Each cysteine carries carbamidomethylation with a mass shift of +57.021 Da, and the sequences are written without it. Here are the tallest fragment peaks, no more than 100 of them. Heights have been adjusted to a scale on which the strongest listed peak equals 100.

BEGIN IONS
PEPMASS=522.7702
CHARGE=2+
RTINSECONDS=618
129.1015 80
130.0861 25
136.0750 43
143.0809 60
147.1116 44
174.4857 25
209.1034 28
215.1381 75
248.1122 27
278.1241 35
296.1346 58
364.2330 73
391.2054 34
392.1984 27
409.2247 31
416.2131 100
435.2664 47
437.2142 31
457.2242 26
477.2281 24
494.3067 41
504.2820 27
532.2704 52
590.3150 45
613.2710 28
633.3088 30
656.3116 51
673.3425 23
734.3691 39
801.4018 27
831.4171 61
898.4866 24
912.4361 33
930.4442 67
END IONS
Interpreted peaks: y1 +K = 147.1116 | y5 = 532.2704 | y6 +T = 633.3088 | y7 +T = 734.3691 | y8 +P = 831.4171 | y8^2+ = 416.2131 | b2 +AA = 143.0809 | y1-H2O = 129.1015 | y1-NH3 = 130.0861
Match: AAAPTTPNSSK (prob. 99%)
Elemental formula: C43H73N13O17 | Calculated mass: 1043.5247 Da | Share of listed intensity explained: 34% | Cleavages seen: 6 of 10 | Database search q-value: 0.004 | Protein: FANCD2 (fcd-2, Q9U2H4) | Position in protein: 987-997 | Organism: Caenorhabditis elegans | Measured neutral mass: 1043.526 Da | Order not shown by the fragments: P7-S10

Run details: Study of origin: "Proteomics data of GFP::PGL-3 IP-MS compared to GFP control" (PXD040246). The origin of the sample is Caenorhabditis elegans. Enzyme used for proteolysis: trypsin. Precursors were fragmented using HCD; instrument: Orbitrap Exploris 480.